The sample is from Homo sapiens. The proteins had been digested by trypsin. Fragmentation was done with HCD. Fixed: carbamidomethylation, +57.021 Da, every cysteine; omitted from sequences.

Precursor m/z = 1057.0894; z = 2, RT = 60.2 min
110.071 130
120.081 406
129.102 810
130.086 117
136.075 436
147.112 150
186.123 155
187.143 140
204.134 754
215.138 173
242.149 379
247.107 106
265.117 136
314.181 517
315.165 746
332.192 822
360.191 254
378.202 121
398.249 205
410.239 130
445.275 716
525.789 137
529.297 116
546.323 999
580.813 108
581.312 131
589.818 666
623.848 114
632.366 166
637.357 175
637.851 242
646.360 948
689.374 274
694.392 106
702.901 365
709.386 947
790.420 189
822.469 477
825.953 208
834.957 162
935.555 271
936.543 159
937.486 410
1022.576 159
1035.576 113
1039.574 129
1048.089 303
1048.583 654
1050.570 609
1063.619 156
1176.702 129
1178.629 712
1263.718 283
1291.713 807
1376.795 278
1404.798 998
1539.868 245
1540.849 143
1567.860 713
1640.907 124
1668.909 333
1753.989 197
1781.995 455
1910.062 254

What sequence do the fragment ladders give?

The 2+ precursor at m/z 1057.0894 corresponds to a neutral mass of 2112.164 Da.

y ions read from the C-terminal end; the starting point is water plus a proton (19.018):
y1 147.112: +128.094 = K
y2 204.134: +57.022 = G
y3 332.192: +128.058 = Q
y4 445.275: +113.083 = L/I
y5 546.323: +101.048 = T
y6 709.386: +163.063 = Y
y7 822.469: +113.083 = L/I
y8 935.555: +113.086 = L/I
y9 1063.619: +128.064 = Q
y10 1176.702: +113.083 = L/I
Gap between the last y ion and the whole peptide (MH+): 936.47 = unidentified residues

b ladder as read from the N-terminus, with a proton (1.007) as the base:
b2 242.149: +241.142 = a gap that may be L/I + Q (this step gives no order)
b3 398.249: +156.100 = R
b5 689.374: +291.125 = a gap that may be Q + Y (this step gives no order)
b6 790.420: +101.046 = T
b7 937.486: +147.066 = F
b8 1050.570: +113.084 = L/I
b9 1178.629: +128.059 = Q
b10 1291.713: +113.084 = L/I
b11 1404.798: +113.085 = L/I
b12 1567.860: +163.062 = Y
b13 1668.909: +101.049 = T
b14 1781.995: +113.086 = L/I
b15 1910.062: +128.067 = Q
Remaining mass between the last b ion and MH+ - H2O: 185.10 = a gap that may be A + N, or G + K, or G + Q (this step gives no order)

Putting the steps together: [241.142 Da]R[291.125 Da]TFLQLLYTLQGK. This is not a full sequence. Mass does not tell L from I, so L stands for either.

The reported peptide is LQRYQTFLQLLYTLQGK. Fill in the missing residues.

LQ accounts for the 241.142 gap (calc. 241.143).
YQ accounts for the 291.125 gap (calc. 291.122).
The peptide's calculated mass is 2112.173 Da.

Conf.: almost certain
Assigned peaks: 147.112: y1; 204.134: y2; 332.192: y3; 445.275: y4; 546.323: y5; 709.386: y6; 822.469: y7; 935.555: y8; 1063.619: y9; 1176.702: y10; 242.149: b2; 398.249: b3; 689.374: b5; 790.420: b6; 937.486: b7; 1050.570: b8; 525.789: b8++; 1178.629: b9; 589.818: b9++; 1291.713: b10; 646.360: b10++; 1404.798: b11; 702.901: b11++; 1567.860: b12; 1668.909: b13; 834.957: b13++; 1781.995: b14; 1910.062: b15; 129.102: y1-H2O; 130.086: y1-NH3; 186.123: y2-H2O; 314.181: y3-H2O; 315.165: y3-NH3; 529.297: y5-NH3; 580.813: b9-H2O++; 637.357: b10-H2O++; 637.851: b10-NH3++; 694.392: b11-NH3++; 825.953: b13-H2O++; 1022.576: a8; 1263.718: a10; 1376.795: a11; 1539.868: a12; 1640.907: a13; 1753.989: a14; 1048.089: prec-H2O++; 1048.583: prec-NH3++; 187.143: int TL-CO; 215.138: int TL; 247.107: int YT-H2O; 265.117: int YT; 360.191: int LYT-H2O; 378.202: int LYT; 120.081: Imm-F; 136.075: Imm-Y; 581.312: b9-H2O++ isotope